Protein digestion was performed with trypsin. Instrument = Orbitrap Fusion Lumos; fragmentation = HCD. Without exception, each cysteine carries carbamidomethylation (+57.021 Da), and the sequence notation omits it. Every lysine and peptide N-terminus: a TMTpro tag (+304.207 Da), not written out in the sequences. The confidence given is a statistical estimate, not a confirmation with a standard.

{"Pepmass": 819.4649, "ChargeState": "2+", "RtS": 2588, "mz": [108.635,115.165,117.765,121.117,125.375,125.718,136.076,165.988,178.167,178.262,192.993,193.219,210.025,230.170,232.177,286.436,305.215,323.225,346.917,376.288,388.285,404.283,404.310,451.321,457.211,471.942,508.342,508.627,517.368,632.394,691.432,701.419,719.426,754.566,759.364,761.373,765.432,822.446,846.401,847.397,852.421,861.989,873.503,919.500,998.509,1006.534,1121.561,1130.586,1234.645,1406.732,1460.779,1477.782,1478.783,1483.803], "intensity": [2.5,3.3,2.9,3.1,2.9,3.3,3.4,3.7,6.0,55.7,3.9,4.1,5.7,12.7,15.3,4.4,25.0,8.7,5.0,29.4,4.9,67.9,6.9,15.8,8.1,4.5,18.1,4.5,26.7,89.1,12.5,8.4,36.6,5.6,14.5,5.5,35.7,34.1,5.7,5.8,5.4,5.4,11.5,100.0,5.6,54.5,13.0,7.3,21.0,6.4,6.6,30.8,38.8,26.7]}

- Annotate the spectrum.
  m/z 305.215: intact tag
m/z 376.288: a1
m/z 404.283: b1
m/z 451.321: y1
m/z 508.342: y2
m/z 517.368: b2
m/z 632.394: b3
m/z 691.432: a4
m/z 701.419: b4-H2O
m/z 719.426: b4
m/z 765.432: y4
m/z 822.446: y5
m/z 873.503: b6
m/z 919.500: y6
m/z 1006.534: y7
m/z 1121.561: y8
m/z 1130.586: b8
m/z 1234.645: y9

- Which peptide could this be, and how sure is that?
  - VLDSPGPCGK: secure, 99%